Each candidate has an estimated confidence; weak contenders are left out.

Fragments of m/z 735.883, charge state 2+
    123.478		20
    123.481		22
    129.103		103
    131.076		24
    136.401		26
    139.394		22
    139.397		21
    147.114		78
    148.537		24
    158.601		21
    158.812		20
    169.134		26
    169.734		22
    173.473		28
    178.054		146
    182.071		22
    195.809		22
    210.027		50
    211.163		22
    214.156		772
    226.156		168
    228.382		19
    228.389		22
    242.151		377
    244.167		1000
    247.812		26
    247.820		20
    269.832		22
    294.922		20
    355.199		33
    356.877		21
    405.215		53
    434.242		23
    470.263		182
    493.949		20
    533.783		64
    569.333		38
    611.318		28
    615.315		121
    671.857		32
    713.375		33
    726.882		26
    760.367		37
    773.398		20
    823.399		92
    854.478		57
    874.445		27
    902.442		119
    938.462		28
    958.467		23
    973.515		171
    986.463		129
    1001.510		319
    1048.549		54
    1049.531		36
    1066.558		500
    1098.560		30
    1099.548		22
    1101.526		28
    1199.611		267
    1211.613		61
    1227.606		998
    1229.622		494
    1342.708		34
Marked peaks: 147.114 y1, 244.167 y2, 470.263 y4, 569.333 y5, 854.478 y7, 1066.558 y9, 533.783 y9²⁺, 1229.622 y10, 615.315 y10²⁺, 1342.708 y11, 671.857 y11²⁺, 242.151 b2, 405.215 b3, 773.398 b6, 902.442 b7, 1001.510 b8, 1098.560 b9, 1227.606 b10, 129.103 y1-H2O, 226.156 y2-H2O, 355.199 y3-H2O, 1048.549 y9-H2O, 1049.531 y9-NH3, 1211.613 y10-H2O, 214.156 a2, 874.445 a7, 973.515 a8, 1199.611 a10, 726.882 parent-H2O²⁺
Best candidate: [+57.0215]-AIYPDREVPEPK
Reliability: fair, 80%

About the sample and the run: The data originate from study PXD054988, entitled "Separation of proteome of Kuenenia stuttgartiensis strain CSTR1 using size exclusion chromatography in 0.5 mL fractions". The sample was sourced from Candidatus Kuenenia stuttgartensis. Sample conditions: run type: fraction series; strain: CSTR1; material: cell extract; extract: size exclusion fraction F18 (0.5 mL); fraction: F18. Proteins were digested with trypsin. Instrument = Orbitrap Fusion; fragmentation = HCD.